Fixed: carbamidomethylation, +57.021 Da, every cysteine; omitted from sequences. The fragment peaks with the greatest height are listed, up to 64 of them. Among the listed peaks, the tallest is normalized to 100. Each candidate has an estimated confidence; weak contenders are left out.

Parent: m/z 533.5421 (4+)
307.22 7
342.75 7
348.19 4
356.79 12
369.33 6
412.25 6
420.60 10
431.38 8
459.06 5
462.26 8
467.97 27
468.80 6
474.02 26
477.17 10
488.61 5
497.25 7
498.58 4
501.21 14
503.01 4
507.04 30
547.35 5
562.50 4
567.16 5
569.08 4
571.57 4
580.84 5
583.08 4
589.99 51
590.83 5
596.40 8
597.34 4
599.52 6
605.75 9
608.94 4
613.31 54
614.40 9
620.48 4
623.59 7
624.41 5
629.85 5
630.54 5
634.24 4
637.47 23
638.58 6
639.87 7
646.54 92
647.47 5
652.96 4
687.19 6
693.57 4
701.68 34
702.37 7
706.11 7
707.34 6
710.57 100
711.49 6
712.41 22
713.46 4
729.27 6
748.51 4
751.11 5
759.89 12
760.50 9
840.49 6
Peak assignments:
ion	m/z
y5+	547.35
y10++	589.99
y11++ +I	646.54
y11+++	431.38
y12++ +Q	710.57
y12+++	474.02
y13++ +V	759.89
y13+++	507.04
b5+	613.31
b6+ +V	712.41
b6++	356.79
b7+ +Q	840.49
b7++	420.60
b8++ +I	477.17
b15+++	605.75
y11-H2O++	637.47
b5-NH3+	596.40
b5-NH3+ iso1	597.34
b5+ iso1	614.40
b6+ iso1	713.46
Interpretation: KQQEVVQIDQFLKETAAR
Reliability: 99%
Lower-ranked matches: n/a
PTMs: none
Error: -1.9 ppm
Intensity explained: 62%
Precursor neutral mass: 2130.139 Da
Residues the ladder does not order: K1-V5, D9-K13, E14-T15, A16-R18

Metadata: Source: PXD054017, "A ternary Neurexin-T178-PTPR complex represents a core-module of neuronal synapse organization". The study covers Mus musculus and Rattus norvegicus. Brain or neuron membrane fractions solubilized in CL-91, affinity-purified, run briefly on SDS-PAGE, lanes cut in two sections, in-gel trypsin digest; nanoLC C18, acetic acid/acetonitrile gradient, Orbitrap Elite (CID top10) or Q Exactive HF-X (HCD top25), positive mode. Sample conditions: material: brain membrane fraction; treatment: affinity purification with anti-NRX1A; method: Orbitrap Elite, CID top10. Digestion was done with trypsin. Note that fragmentation was by CID. The fragment scans are low resolution (about ±0.5 m/z).